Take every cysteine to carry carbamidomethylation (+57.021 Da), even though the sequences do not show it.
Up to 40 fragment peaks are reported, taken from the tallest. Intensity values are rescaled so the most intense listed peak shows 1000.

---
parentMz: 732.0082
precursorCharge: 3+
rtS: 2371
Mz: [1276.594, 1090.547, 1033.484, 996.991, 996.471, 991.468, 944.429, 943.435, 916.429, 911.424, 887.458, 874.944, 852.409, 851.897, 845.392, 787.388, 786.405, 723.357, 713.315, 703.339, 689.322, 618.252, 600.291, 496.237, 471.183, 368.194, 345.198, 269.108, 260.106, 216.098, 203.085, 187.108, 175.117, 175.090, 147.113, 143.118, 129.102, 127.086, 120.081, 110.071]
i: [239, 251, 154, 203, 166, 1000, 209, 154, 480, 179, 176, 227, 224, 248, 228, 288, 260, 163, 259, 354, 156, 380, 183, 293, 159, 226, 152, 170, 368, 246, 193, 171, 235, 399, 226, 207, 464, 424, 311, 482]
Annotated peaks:
129.102 → y1-H2O
147.113 → y1
175.090 → a2
203.085 → b2
260.106 → b3
496.237 → y9++
911.424 → y17++
991.468 → y9
996.471 → y19++
1090.547 → y10
1276.594 → y12
Match: AMGIETSDIADVPSDTSKNDK 0.90
PTMs: none | Elemental formula: C89H148N24O38S | Monoisotopic mass: 2193.0107 Da | Precursor error: -3.6 ppm | Matched intensity: 35% | Bonds covered: 7 of 20 | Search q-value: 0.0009

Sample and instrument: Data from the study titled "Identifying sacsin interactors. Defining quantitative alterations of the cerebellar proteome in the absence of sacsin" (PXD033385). Organisms in this study: Homo sapiens and Mus musculus. Proteins were subjected to digestion with trypsin. Acquired with HCD fragmentation.